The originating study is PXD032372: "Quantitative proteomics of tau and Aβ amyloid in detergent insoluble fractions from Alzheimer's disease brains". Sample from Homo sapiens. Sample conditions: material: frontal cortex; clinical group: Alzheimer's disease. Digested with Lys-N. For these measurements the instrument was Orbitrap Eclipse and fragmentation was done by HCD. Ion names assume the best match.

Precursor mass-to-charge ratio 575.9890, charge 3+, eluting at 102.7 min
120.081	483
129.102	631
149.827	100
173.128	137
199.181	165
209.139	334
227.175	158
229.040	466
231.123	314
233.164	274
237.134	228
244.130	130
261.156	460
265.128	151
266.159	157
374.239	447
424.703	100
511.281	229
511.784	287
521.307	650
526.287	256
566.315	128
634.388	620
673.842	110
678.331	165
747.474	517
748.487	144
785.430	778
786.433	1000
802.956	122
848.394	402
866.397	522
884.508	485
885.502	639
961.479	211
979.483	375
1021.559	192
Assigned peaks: 261.156 [y2 +NK] | 374.239 [y3 +L] | 521.307 [y4 +F] | 634.388 [y5 +L] | 747.474 [y6 +I] | 678.331 [b5] | 866.397 [b7 +TS] | 979.483 [b8 +I] | 129.102 [y1-H2O] | 244.130 [y2-NH3] | 848.394 [b7-H2O] | 424.703 [b7-H2O^2+] | 961.479 [b8-H2O] | 199.181 [int II-CO] | 227.175 [int II] | 120.081 [imm. F]
Sequences that fit:
* KWFTDTSIILFLNK (99%)
Modifications: none | Precursor error: -2.9 ppm | Share of listed intensity explained: 48% | Bond coverage: 7 of 13 | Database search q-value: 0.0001 | Order taken from the database: K1-D5, T6-S7, N13-K14